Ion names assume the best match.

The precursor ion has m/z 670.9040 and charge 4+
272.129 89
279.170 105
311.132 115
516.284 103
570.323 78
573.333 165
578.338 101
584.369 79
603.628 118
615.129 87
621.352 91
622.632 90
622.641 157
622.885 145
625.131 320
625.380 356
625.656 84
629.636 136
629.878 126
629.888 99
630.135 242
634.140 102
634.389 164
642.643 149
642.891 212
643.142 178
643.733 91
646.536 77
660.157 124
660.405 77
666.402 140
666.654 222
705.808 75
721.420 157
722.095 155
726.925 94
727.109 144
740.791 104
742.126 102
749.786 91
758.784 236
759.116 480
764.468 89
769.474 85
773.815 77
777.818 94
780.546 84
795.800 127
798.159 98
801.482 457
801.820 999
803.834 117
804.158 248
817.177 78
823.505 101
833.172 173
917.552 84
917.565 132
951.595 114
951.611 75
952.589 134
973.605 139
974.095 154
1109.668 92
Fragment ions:
272.13	b3
279.17	y2
311.13	b4-H2O
516.28	b10++
570.32	b6
621.35	b12++
642.64	y23++++
642.89	y23++++ isotope
643.14	y23++++ 2nd isotope
666.40	precursor-H2O++++
666.65	precursor-NH3++++
742.13	y19+++
758.78	b21+++
759.12	b21+++ isotope
801.48	b22+++
801.82	b22+++ isotope
803.83	y21+++
Call: (ac)-AASGKLGTFRLPPLPTIREIIKLF
Conf.: uncertain, 60%

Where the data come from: Source species: Mus musculus. Conditions of this sample: material: liver; extract: endogenous peptide extract. Take into account that no protease digestion was applied to these peptides. MS/MS acquired on timsTOF HT.